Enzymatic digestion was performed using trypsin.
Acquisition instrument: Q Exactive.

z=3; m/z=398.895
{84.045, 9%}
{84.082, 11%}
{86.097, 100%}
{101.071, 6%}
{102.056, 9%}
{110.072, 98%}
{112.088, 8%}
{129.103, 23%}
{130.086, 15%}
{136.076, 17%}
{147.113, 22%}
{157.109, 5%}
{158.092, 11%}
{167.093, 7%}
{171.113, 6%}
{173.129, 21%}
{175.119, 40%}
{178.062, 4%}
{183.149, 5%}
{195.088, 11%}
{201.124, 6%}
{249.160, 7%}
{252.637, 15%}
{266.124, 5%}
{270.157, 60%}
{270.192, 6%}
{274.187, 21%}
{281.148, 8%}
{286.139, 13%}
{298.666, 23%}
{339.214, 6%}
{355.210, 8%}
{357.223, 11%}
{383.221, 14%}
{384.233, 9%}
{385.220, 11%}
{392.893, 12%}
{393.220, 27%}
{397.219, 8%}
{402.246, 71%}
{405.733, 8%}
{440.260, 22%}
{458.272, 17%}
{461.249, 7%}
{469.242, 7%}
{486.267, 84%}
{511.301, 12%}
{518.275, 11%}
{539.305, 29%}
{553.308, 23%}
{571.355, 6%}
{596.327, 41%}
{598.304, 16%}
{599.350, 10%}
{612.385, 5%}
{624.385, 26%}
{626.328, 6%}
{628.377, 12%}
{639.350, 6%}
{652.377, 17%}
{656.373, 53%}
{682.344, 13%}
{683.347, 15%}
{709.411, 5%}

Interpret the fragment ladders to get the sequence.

A precursor at m/z 398.895 with charge 3+ means a neutral mass of 1193.663 Da.

From the C-terminus, the y series, with water plus one proton (19.018) as its origin:
y1 175.119: +156.101 = R
y2 274.187: +99.068 = V
y3 402.246: +128.059 = Q
y4 539.305: +137.059 = H
y5 596.327: +57.022 = G
y6 709.411: +113.084 = L/I
Remainder from the last y ion to MH+: 485.26 = residues left unassigned

The b ladder begins at 1.007 (a proton) and is read from the N-terminus:
b2 270.192: +269.185 = a mass that would fit L/I + R
b3 357.223: +87.031 = S
b4 486.267: +129.044 = E
b5 599.350: +113.083 = L/I
b6 656.373: +57.023 = G

Combined: [269.185]SELGHQVR. These steps give only the mass of each gap. Leu and Ile weigh the same, so both are written L.

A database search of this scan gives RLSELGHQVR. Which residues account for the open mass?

The gap of 269.185 is RL, calculated 269.185.
The peptide's calculated mass is 1193.663 Da.

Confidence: almost certain
Peaks accounted for: 175.119: y1, 274.187: y2, 402.246: y3, 539.305: y4, 270.157: y4^2+, 596.327: y5, 298.666: y5^2+, 709.411: y6, 355.210: y6^2+, 270.192: b2, 357.223: b3, 486.267: b4, 599.350: b5, 656.373: b6, 397.219: b7^2+, 461.249: b8^2+, 157.109: y1-H2O, 158.092: y1-NH3, 384.233: y3-H2O, 385.220: y3-NH3, 339.214: b3-H2O, 469.242: b4-NH3, 639.350: b6-NH3, 458.272: a4, 571.355: a5, 628.377: a6, 392.893: precursor-H2O^3+, 393.220: precursor-NH3^3+, 167.093: internal GH-CO, 171.113: internal LG, 173.129: internal LS-CO, 195.088: internal GH, 201.124: internal LS, 266.124: internal HQ, 84.045: immonium E-H2O, 86.097: immonium L/I, 101.071: immonium Q, 102.056: immonium E, 110.072: immonium H, 112.088: immonium R-NH3